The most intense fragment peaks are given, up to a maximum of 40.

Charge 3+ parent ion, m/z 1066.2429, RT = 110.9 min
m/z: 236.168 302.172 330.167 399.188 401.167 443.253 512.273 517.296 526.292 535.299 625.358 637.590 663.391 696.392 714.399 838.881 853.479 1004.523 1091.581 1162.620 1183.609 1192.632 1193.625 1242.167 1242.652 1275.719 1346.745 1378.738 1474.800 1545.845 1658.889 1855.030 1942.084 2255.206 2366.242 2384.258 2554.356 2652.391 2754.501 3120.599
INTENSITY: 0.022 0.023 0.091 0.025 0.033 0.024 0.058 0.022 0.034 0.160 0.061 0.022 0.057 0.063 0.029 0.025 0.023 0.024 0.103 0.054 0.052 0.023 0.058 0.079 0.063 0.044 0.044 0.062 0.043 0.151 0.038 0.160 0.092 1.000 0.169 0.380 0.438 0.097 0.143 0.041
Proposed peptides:
1. TDLITVAVEPTDSPVIAQALAGEEIKPGPHK, probability 0.50
2. TDLITVAVEPTDSPVIAQALAGEELKPGPHK, probability 0.50
Neutral mass: 3195.707 Da
Peak assignments (top candidate):
a3	302.17
b3	330.17
internal DSPV	399.19
internal PTDS	401.17
b4	443.25
b5-H2O	526.29
y5	535.30
b6-H2O	625.36
y6	663.39
b7-H2O	696.39
b7	714.40
y10	1091.58
y11	1162.62
y23-H2O++	1183.61
y23++	1192.63
y24++	1242.17
y12	1275.72
y13	1346.75
y14	1474.80
y15	1545.85
y18	1855.03
y19	1942.08
y22	2255.21
y23-H2O	2366.24
y23	2384.26
y25	2554.36
y27	2754.50

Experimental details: The sample under study is from Salmonella enterica subsp. enterica serovar Typhimurium str. 14028S. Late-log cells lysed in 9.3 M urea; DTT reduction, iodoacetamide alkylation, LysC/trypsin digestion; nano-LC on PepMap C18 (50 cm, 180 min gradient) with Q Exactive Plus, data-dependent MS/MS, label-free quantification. The sample: strain: 14028s (NCTC 12023); genotype: wild type; material: whole cell lysate; treatment: growth temperature 20 °C; medium: LB medium. The peptides result from digestion with trypsin.